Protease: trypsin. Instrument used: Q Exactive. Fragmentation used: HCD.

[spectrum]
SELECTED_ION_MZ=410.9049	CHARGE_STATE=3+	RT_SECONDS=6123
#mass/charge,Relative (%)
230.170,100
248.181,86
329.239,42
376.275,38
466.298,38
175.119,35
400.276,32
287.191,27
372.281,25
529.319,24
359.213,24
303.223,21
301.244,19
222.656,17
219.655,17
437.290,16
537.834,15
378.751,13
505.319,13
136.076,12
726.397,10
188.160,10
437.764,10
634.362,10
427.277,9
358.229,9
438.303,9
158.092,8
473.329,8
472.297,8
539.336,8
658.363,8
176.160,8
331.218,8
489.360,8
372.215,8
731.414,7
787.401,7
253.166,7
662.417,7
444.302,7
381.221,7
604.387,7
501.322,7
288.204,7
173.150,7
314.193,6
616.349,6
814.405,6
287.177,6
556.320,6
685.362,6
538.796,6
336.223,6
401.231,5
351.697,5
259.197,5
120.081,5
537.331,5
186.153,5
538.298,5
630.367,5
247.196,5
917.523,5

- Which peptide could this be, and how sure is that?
  1. (+229.16)-GLEEELRR (prob. 0.99)

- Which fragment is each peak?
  {"158.092": "y1-NH3", "175.119": "y1", "222.656": "y3^2+", "230.170": "cleaved tag", "259.197": "a1", "287.177": "y4^2+", "287.191": "b1", "314.193": "y2-NH3", "331.218": "y2", "351.697": "y5^2+", "372.281": "a2", "400.276": "b2", "427.277": "y3-NH3", "444.302": "y3", "501.322": "a3", "529.319": "b3", "556.320": "y4-NH3", "630.367": "a4", "658.363": "b4", "685.362": "y5-NH3", "787.401": "b5", "814.405": "y6-NH3"}

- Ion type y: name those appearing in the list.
  y1, y2, y3, y4 and y5.